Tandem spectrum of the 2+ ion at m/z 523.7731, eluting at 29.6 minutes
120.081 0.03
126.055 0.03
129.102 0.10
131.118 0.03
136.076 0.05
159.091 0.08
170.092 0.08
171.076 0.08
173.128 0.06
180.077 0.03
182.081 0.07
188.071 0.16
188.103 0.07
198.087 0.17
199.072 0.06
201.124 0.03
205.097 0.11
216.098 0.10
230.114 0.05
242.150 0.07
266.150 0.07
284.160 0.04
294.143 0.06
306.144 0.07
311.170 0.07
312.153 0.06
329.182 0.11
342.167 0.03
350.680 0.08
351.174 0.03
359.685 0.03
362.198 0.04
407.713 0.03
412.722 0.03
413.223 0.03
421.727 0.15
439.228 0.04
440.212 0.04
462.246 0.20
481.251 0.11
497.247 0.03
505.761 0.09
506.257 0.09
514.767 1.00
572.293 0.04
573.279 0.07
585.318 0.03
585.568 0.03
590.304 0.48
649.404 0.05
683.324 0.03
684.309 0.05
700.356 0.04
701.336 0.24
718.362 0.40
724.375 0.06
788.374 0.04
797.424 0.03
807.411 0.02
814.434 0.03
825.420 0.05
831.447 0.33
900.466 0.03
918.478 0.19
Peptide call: QSLQQRTW
P(correct): 99%
PTMs: none | Formula: C45H71N15O14 | Error: +1.1 ppm | Share of listed intensity explained: 75% | Source protein: Eukaryotic translation initiation factor 3 subunit E (EIF3E, P60228) | Position in protein: 206-213 | Protein's organism: Homo sapiens | Order not fixed by the main ion series: none
Labelled peaks:
120.081 0.03 ?
126.055 0.03 ?
129.102 0.10 ?
131.118 0.03 ?
136.076 0.05 ?
159.091 0.08 imm. W
170.092 0.08 ?
171.076 0.08 ?
173.128 0.06 internal-SL-CO
180.077 0.03 ?
182.081 0.07 ?
188.071 0.16 ?
188.103 0.07 a2
198.087 0.17 b2-H2O
199.072 0.06 b2-NH3
201.124 0.03 internal-SL
205.097 0.11 y1
216.098 0.10 b2
230.114 0.05 ?
242.150 0.07 internal-LQ
266.150 0.07 ?
284.160 0.04 ?
294.143 0.06 ?
306.144 0.07 y2
311.170 0.07 b3-H2O
312.153 0.06 b3-NH3
329.182 0.11 b3
342.167 0.03 ?
350.680 0.08 y5-H2O++
351.174 0.03 y5-NH3++
359.685 0.03 y5++
362.198 0.04 b6-H2O++
407.713 0.03 y6-NH3++
412.722 0.03 b7-H2O++
413.223 0.03 internal-QQR
421.727 0.15 b7++
439.228 0.04 b4-H2O
440.212 0.04 b4-NH3
462.246 0.20 y3
481.251 0.11 ?
497.247 0.03 ?
505.761 0.09 ?
506.257 0.09 ?
514.767 1.00 precursor-H2O++
572.293 0.04 y4-H2O
573.279 0.07 y4-NH3
585.318 0.03 ?
585.568 0.03 ?
590.304 0.48 y4
649.404 0.05 ?
683.324 0.03 ?
684.309 0.05 ?
700.356 0.04 y5-H2O
701.336 0.24 y5-NH3
718.362 0.40 y5
724.375 0.06 b6-NH3
788.374 0.04 ?
797.424 0.03 ?
807.411 0.02 ?
814.434 0.03 ?
825.420 0.05 b7-NH3
831.447 0.33 y6
900.466 0.03 y7-H2O
918.478 0.19 y7

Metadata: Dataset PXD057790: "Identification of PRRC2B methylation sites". This sample is of Homo sapiens origin. Sample conditions: strain: HEK 293T; extract: chymotrypsin digest. Proteolytic enzyme: chymotrypsin. Acquired on Q Exactive with HCD.